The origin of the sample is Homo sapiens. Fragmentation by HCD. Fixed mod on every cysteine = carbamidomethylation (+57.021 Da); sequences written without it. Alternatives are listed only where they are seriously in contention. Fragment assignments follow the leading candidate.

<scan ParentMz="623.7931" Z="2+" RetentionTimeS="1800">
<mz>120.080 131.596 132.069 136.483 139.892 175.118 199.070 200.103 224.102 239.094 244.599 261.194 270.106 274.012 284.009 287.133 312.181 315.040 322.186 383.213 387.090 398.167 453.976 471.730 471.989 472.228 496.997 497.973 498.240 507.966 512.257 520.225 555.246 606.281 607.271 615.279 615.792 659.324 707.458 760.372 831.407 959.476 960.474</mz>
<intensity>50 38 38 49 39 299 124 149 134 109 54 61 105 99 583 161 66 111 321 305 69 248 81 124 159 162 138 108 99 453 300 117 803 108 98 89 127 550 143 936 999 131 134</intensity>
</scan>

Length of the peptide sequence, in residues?
Residue count: 11.

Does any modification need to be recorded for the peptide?
Yes, the following: deamidation on Q8.

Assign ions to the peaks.
175.118 y1, 312.181 y2, 383.213 y3, 512.257 y4, 659.324 y5, 760.372 y6, 831.407 y7, 959.476 y8, 471.730 y8-NH3²⁺, 199.070 b2-H2O, 270.106 b3-H2O, 398.167 b4-H2O, 615.279 precursor-NH3²⁺, 200.103 int. AQ, 287.133 int. SAQ, 120.080 immonium F, 960.474 y8 isotope

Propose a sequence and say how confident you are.
ESAQATFQ[Deamidated]AHR (confident, 99%)

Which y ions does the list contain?
y1, y2, y3, y4, y5, y6, y7 and y8.

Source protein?
Arfaptin-2 (ARFIP2, P53365), residues 259 to 269.

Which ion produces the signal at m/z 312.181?
At m/z 312.181: y2, corresponding to the last 2 residues (HR), charge 1+.

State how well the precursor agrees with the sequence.
The theoretical m/z is 623.7942, which gives an error of -1.7 ppm.